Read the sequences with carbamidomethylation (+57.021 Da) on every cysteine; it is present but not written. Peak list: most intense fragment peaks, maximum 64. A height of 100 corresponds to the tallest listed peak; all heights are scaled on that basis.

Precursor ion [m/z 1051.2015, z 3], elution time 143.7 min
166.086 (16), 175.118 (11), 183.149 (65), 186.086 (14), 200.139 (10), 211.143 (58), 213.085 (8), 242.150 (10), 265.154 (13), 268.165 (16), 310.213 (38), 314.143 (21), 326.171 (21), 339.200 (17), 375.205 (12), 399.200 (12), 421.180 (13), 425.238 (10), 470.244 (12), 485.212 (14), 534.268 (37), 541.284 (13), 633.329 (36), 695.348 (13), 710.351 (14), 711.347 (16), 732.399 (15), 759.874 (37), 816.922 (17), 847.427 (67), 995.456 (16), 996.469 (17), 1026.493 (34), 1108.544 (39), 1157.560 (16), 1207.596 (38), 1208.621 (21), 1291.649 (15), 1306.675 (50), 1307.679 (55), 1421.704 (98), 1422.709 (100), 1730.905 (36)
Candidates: {"AADFGIPAHDIVVDPLVMPIGAMATAGQQVF": "90%"}
Modifications: none | Molecular formula: C143H223N35O41S2 | Calculated monoisotopic mass: 3150.5882 Da | Error: -1.8 ppm | Share of listed intensity explained: 64% | Cleavages seen: 9 of 30 | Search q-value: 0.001 | Observed mass: 3150.583 Da | Termini: one end was not made by the enzyme | Stretches of unproven order: A1-D10, L16-V17, M18-Q29
Marked peaks:
  1422.709 b(14) 13C
  1421.704 b(14)
  1307.679 b(13) 13C
  1306.675 b(13)
  1108.544 b(11)
  310.213 int PLV
  1207.596 b(12)
  534.268 int PAHDI
  759.874 b(15)^2
  633.329 int PAHDIV
  1730.905 b(17)
  326.171 int DPL
  314.143 int GQQ
  339.200 int GIPA
  268.165 int GIP
  995.456 b(10)
  711.347 b(14)^2
  166.086 y(1)
  265.154 y(2)
  421.180 int PAHD
  375.205 y(3)-18
  470.244 int PIGAM
  425.238 int VDPL
  242.150 int IGA

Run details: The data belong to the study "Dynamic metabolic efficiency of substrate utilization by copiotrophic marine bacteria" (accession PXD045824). The study's record names Alteromonas macleodii and Ruegeria pomeroyi DSS-3. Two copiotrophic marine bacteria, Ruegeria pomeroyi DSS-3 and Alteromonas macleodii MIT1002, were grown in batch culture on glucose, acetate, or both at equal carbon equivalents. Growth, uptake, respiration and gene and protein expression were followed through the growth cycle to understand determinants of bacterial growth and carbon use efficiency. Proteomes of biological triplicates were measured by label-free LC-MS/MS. Experimental condition: strain: DSS-3; material: cells; medium: acetate. The protease here was trypsin. Spectra were acquired on Orbitrap Fusion.